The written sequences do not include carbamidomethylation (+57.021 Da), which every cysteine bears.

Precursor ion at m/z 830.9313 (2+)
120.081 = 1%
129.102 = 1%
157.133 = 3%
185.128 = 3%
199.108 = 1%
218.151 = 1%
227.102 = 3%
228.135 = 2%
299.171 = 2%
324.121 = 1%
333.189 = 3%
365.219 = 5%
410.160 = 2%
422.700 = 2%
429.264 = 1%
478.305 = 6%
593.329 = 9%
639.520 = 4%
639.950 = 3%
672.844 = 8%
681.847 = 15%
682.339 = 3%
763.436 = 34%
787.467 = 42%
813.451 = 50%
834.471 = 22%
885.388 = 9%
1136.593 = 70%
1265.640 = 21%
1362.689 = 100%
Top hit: ALNPESNTAGLDIFAK, 99%
Modifications: none
Bond coverage: 10 of 15
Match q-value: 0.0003
From protein: Chloride intracellular channel protein 1 (CLIC1, O00299)
Species: Homo sapiens
Specificity: one end was not made by the enzyme
Residues whose order the peaks leave open: A1-L2, S6-T8, G10-L11, A15-K16
Peak identities: imm F 120.08, y(1)-H2O 129.10, a(2) 157.13, b(2) 185.13, internal PE-CO 199.11, y(2) 218.15, internal PE 227.10, internal LN 228.14, b(3) 299.17, y(3) 365.22, y(4) 478.31, y(5) 593.33, y(13)-H2O^2 672.84, y(13)^2 681.85, y(7) 763.44, y(8) 834.47, y(11) 1136.59, y(12) 1265.64, y(13) 1362.69

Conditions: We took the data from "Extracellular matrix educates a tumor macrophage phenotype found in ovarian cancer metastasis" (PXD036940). Taxonomy: Homo sapiens. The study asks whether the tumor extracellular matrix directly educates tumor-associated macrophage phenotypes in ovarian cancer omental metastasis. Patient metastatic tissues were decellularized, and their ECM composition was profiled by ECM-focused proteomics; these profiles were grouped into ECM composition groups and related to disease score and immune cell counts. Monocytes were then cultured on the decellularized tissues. Sample details: clinical group: ovarian cancer metastasis; extract: ECM enrichment, urea solubilization, trypsin digest. Proteolysis was carried out with trypsin. Spectrometer: Q Exactive.